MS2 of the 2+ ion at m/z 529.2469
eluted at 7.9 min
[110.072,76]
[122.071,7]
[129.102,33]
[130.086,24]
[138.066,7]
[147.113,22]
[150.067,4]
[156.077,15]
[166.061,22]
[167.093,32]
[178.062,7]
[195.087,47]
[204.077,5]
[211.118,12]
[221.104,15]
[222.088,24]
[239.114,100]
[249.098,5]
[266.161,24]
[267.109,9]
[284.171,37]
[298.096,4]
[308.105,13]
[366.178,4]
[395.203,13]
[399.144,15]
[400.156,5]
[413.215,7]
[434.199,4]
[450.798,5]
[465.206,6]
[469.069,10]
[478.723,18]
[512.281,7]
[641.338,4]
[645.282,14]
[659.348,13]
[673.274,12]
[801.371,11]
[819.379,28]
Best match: THC(+57.02)FVEHK
Certainty: 0.99
Mods: carbamidomethylation on C3 | Molecular formula: C46H68N14O13S | Theoretical neutral mass: 1056.4811 Da | Error: -1.8 ppm | Explained intensity: 71% | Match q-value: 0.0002 | Taxon: Salmo salar | Measured neutral mass: 1056.479 Da | Order not shown by the fragments: none
Peak labels:
mz,ion
147.11,y1
284.17,y2
413.22,y3
512.28,y4
659.35,y5
819.38,y6
478.72,y7^2
239.11,b2
399.14,b3
645.28,b5
129.10,y1-18
130.09,y1-17
266.16,y2-18
395.20,y3-18
641.34,y5-18
801.37,y6-18
221.10,b2-18
211.12,a2
249.10,internal EH-18
267.11,internal EH
298.10,internal HC(+57.02)
308.11,internal C(+57.02)F
366.18,internal VEH
110.07,imm H

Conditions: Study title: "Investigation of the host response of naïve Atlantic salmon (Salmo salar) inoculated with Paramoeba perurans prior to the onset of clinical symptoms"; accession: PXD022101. Sample species: Salmo salar. Sample details: material: blood serum. Digestion: trypsin. Acquisition details: instrument Q Exactive, fragmentation HCD.